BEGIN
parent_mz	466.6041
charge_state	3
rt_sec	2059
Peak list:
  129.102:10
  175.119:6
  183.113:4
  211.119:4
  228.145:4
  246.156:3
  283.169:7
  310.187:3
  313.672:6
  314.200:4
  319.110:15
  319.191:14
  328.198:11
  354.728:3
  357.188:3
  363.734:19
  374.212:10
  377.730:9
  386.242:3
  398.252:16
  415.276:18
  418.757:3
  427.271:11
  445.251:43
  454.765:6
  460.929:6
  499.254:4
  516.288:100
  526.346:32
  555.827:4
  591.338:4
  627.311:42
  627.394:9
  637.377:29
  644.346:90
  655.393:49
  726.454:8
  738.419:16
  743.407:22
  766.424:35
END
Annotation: y1 (175.119), y2 (246.156), y3 (374.212), y4 (445.251), y5 (516.288), y6 (644.346), y7 (743.407), b2 (228.145), b4 (398.252), b5 (526.346), b6 (655.393), b6^2 (328.198), b7^2 (377.730), y3-NH3 (357.188), b2-NH3 (211.119), b6-H2O (637.377), b6-H2O^2 (319.191), a6 (627.394), precursor-NH3^3 (460.929)
Candidate: ARLGKEVQAAQAR
Confidence: very strong, 99%
Close rivals: none found
PTMs: none; Monoisotopic mass: 1396.7899 Da; Mass error: +0.4 ppm; Intensity explained: 67%; Protein: Apolipoprotein E (Apoe, P08226); Position in protein: 101-113; Taxon: Mus musculus; Observed mass: 1396.790 Da; Residues the ladder does not order: A1-R2, L3-G4

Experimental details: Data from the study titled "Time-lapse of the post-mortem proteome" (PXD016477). Species of origin: Mus musculus. Sample conditions: strain: CBB6F1; material: mandible (dentary); genotype: wild type; treatment: post-mortem at 21 °C; time: 24 h post-mortem. Proteins were cut into peptides with trypsin. Note that the instrument was Q Exactive.